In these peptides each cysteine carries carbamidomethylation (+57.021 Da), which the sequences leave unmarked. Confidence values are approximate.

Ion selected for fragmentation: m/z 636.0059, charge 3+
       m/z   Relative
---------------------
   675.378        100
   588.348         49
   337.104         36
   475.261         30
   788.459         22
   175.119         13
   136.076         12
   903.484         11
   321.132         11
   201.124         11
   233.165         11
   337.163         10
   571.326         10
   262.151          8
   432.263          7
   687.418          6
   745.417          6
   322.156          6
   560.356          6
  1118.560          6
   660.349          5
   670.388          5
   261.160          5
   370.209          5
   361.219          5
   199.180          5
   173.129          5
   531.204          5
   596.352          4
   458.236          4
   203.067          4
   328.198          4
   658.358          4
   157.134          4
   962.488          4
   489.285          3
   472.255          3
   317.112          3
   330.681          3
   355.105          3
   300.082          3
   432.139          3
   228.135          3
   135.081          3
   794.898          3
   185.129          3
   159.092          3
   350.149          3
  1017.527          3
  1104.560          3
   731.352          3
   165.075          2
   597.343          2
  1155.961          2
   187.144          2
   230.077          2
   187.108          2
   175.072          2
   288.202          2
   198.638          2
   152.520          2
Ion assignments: 175.119 [y1+ +R], 262.151 [y2+ +S], 361.219 [y3+ +V], 475.261 [y4+ +N], 675.378 [y6+ +SL], 788.459 [y7+ +L], 903.484 [y8+ +D], 1017.527 [y9+ +N], 1104.560 [y10+ +S], 261.160 [b2+ +FI], 432.263 [b3+ +K[+43.0058]], 489.285 [b4+ +G], 588.348 [b5+ +V], 687.418 [b6+ +V], 1118.560 [b10+], 458.236 [y4-NH3+], 658.358 [y6-NH3+], 472.255 [b4-NH3+], 571.326 [b5-NH3+], 670.388 [b6-NH3+], 233.165 [a2+], 560.356 [a5+], 173.129 [internal-LS-CO], 175.072 [internal-DS-CO], 187.108 [internal-VS], 201.124 [internal-LS], 203.067 [internal-DS], 228.135 [internal-LN], 230.077 [internal-ND], 328.198 [internal-K[+43.0058]GV], 432.139 [internal-DSND]
Best candidate: FIK[+43.0058]GVVDSNDLSLNVSR
Assignment confidence: 90%
Other candidates: none found
Mods: carbamylation on K3 | Molecular formula: C82H136N24O28 | Precursor error: +0.1 ppm | Matched intensity: 69% | Bonds covered: 14 of 16 | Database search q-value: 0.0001 | Species: Pseudomonas aeruginosa | Order not shown by the fragments: F1-I2, S12-L13

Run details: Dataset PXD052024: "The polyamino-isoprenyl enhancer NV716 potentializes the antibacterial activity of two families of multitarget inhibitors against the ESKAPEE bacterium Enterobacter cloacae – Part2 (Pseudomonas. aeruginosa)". This sample is of Pseudomonas aeruginosa BWHPSA046 origin. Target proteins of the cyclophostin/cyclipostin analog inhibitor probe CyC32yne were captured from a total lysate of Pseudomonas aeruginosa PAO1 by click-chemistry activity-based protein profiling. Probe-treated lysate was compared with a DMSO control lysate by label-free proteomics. The sample: strain: PAO1; material: total cell lysate; extract: streptavidin enrichment of desthiobiotin-clicked proteins. The sample was digested using trypsin. Instrument of acquisition: Q Exactive Plus. Fragments with a clear isotope pattern were recalculated as singly charged ions.